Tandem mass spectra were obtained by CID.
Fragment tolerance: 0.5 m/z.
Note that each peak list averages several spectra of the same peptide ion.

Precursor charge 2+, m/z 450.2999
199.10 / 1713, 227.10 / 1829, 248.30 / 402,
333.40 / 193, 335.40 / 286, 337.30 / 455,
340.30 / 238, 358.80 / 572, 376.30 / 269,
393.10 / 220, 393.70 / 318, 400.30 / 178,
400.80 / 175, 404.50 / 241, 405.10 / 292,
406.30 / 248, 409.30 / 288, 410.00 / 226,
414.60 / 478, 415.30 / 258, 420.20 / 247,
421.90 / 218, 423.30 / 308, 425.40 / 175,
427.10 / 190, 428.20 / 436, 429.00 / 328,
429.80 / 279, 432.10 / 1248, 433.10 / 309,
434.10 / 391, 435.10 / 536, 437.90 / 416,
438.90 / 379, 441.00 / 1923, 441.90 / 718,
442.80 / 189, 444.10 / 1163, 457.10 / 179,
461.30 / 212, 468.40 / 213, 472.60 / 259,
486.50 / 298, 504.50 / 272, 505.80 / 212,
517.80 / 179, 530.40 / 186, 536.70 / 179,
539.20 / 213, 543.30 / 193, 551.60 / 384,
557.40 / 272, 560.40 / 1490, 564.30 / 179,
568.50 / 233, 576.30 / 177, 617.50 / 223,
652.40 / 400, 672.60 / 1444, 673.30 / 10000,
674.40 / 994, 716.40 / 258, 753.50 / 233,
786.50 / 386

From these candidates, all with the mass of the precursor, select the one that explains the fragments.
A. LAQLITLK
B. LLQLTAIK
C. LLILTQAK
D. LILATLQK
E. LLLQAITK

LLLQAITK, labeled E. Matched b and y fragment ions: 4 for A, 8 for B, 8 for C, 8 for D and 13 for E.

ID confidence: confident, 99%
Fragment ions: 673.30 -> y6, 441.00 -> p-H2O 2+, 227.10 -> b2, 199.10 -> a2, 560.40 -> y5, 432.10 -> y4, 674.40 -> y6 M+1, 248.30 -> y2, 652.40 -> b6, 786.50 -> y7, 433.10 -> y4 M+1, 340.30 -> b3, 753.50 -> b7, 468.40 -> b4, 539.20 -> b5